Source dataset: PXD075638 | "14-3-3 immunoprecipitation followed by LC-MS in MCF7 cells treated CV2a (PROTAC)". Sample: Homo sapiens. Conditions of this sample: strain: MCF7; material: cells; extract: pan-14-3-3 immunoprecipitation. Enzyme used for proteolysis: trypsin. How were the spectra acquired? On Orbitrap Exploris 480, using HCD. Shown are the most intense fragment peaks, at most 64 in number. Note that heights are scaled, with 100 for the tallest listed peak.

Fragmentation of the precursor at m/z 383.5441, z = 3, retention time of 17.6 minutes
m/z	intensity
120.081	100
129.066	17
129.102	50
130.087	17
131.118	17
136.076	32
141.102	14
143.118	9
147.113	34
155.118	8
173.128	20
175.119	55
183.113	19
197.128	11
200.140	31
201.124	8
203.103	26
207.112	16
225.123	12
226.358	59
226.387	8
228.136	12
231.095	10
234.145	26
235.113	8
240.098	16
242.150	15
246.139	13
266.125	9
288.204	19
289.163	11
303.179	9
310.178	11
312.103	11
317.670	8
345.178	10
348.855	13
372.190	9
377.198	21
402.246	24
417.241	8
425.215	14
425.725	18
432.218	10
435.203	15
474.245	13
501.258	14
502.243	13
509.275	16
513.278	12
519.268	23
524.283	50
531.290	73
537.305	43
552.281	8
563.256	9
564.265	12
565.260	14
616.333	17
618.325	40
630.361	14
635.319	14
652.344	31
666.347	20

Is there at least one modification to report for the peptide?
No, nothing to report.

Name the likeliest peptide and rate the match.
1. QHGPVVELNR (confidence 99%)

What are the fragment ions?
| m/z | ion |
|---|---|
| 175.119 | y1 |
| 266.125 | b2 |
| 289.163 | y2 |
| 402.246 | y3 |
| 501.258 | b5-18 |
| 502.243 | b5-17 |
| 513.278 | y4-18 |
| 519.268 | b5 |
| 531.290 | y4 |
| 630.361 | y5 |

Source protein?
E3 ubiquitin-protein ligase HERC2 (HERC2, O95714), residues 4413 to 4422.